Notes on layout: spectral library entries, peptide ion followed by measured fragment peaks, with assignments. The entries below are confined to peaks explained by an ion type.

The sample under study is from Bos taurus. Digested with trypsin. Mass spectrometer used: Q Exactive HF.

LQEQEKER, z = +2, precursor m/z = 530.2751
(84.081 90.2) = immonium K-NH3
(86.097 100.0) = immonium L/I
(101.071 11.0) = immonium Q
(101.108 12.6) = immonium K
(175.119 22.6) = y1+
(225.124 23.9) = b2-NH3+
(242.150 51.5) = b2+
(400.698 19.6) = y6-H2O++
(432.254 13.0) = y3+
(464.728 29.0) = y7-H2O++
(465.221 51.2) = y7-NH3++
(473.734 17.0) = y7++
(521.761 29.0) = p-NH3++
(561.299 13.5) = y4+
(689.356 28.4) = y5+
(818.398 74.7) = y6+
(946.461 11.1) = y7+
Estimated confidence: 99%

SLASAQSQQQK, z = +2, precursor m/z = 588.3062
(84.081 17.8) = immonium K-NH3
(86.097 13.7) = immonium L/I
(101.071 7.9) = immonium Q
(129.103 13.0) = y1-H2O+
(147.112 17.3) = y1+
(159.076 10.3) = internal-AS
(173.128 100.0) = a2+
(201.123 78.2) = b2+
(272.159 19.5) = b3+
(275.170 7.2) = y2+
(359.194 7.1) = b4+
(386.204 8.6) = y3-NH3+
(412.218 6.9) = b5-H2O+
(618.320 21.7) = y5+
(729.352 13.9) = y6-NH3+
(746.386 13.3) = y6+
(817.412 11.2) = y7+
(904.441 22.0) = y8+
(975.478 24.6) = y9+
Estimated confidence: 99%

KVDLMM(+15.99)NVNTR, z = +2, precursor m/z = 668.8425
(175.118 48.4) = y1+
(211.144 26.0) = b2-NH3+
(228.170 58.4) = b2+
(343.196 45.4) = b3+
(587.323 23.0) = b5+
(603.323 27.0) = y5+
(636.839 99.0) = p-CH4SO++
(660.332 65.0) = p-NH3++
(686.358 34.3) = y6-CH4SO+
(750.349 33.4) = y6+
(881.391 64.4) = y7+
(930.477 45.6) = y8-CH4SO+
(994.474 20.7) = y8+
(1045.509 100.0) = y9-CH4SO+
(1109.502 80.5) = y9+
(1144.569 39.9) = y10-CH4SO+
(1208.577 46.2) = y10+
Estimated confidence: 98%